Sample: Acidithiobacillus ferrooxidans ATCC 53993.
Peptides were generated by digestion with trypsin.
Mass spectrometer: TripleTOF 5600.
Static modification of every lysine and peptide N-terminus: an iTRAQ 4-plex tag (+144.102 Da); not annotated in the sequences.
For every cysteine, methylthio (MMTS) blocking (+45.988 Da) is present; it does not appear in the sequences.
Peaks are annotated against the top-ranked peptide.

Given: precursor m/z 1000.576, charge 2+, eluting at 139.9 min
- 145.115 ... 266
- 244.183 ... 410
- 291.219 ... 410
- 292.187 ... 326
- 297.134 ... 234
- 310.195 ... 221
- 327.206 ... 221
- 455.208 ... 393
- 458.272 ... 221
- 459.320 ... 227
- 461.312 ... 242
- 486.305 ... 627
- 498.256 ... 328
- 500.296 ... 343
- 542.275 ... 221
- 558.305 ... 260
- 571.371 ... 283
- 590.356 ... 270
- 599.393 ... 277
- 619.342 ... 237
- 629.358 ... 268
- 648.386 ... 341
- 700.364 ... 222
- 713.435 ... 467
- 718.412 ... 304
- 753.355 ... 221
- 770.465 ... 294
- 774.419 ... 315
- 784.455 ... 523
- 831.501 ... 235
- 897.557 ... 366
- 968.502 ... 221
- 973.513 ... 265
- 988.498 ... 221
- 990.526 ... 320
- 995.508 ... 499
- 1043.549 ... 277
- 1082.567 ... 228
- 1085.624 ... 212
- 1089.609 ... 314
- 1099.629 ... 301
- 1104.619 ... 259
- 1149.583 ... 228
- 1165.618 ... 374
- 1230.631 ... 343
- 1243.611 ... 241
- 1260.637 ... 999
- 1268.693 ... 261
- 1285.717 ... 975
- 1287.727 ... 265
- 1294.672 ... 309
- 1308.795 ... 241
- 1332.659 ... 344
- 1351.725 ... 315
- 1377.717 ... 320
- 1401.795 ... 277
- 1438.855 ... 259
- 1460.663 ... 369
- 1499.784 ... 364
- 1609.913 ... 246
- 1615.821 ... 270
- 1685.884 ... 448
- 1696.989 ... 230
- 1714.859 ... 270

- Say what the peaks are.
  y1 +K 291.22, y4 +TQQ 648.39, y7 +DIN 990.53, y10 +ALL 1287.73, y11 +N 1401.80, b3 +VIE 486.31, b4 +I 599.39, b5 +N 713.44, b6 +A 784.46, b7 +L 897.56, y7-NH3 973.51, y8-H2O 1085.62

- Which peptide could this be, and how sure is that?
  1. VIEINALLDINTQQK (99%)

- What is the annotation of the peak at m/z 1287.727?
  At m/z 1287.727: y10, corresponding to the last 10 residues (ALLDINTQQK), charge 1+.

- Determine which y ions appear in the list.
  y1, y4, y7, y10 and y11.

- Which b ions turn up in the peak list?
  b3, b4, b5, b6 and b7.

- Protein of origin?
  sulfate adenylyltransferase (DN052_11855, A0A2W1KH45), residues 371 to 385.